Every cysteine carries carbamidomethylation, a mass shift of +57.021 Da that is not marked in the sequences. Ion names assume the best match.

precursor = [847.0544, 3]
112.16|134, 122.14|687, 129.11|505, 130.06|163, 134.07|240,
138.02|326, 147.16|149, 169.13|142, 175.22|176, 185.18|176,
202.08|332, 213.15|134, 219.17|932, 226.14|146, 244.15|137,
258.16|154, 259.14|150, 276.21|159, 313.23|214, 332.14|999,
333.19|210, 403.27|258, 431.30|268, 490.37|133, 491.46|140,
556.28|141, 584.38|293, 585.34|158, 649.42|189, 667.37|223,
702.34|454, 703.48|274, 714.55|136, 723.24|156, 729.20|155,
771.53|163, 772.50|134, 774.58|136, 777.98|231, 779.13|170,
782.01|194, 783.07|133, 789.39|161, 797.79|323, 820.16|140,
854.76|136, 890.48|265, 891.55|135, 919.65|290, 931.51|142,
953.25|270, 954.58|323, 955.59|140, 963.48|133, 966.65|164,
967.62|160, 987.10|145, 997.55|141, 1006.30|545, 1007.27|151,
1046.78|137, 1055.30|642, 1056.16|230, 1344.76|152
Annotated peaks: 147.16 is y1 +K | 276.21 is y2 +E | 890.48 is y8 | 1344.76 is y12 | 1055.30 is y19++ | 774.58 is y21+++ +IV | 219.17 is b2 +AM[Oxidation] | 332.14 is b3 +I | 431.30 is b4 +V | 129.11 is y1-H2O | 258.16 is y2-H2O | 714.55 is y13-H3PO4++ | 820.16 is b16-H3PO4++ | 954.58 is b19-H3PO4++ | 403.27 is a4 | 702.34 is y6 or b7 | 919.65 is b17++ or y16++ | 997.55 is b10-NH3 or y18-H2O++ | 1006.30 is y18++ or y19-H3PO4++ | 891.55 is y8 isotope
Top candidate: AM[Oxidation]IVPSSPSKT[Phospho]PEEVSTPAEEEK
How sure: more likely than not, 65%
Runners-up: AM[Oxidation]IVPSSPS[Phospho]KTPEEVSTPAEEEK (less likely, 10%); AM[Oxidation]IVPSS[Phospho]PSKTPEEVSTPAEEEK (less likely, 10%)
Precursor neutral mass: 2538.141 Da

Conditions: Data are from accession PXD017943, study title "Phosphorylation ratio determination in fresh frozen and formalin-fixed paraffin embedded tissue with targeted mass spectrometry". Taxon: Homo sapiens. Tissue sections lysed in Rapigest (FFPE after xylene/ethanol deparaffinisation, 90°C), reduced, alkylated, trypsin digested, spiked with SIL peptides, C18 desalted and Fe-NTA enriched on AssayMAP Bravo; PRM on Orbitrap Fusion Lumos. Recorded for this sample: material: formalin-fixed paraffin-embedded brain tissue; clinical group: normal brain. Instrument of acquisition: Orbitrap Fusion Lumos. Expect fragment mass errors of up to 0.5 m/z.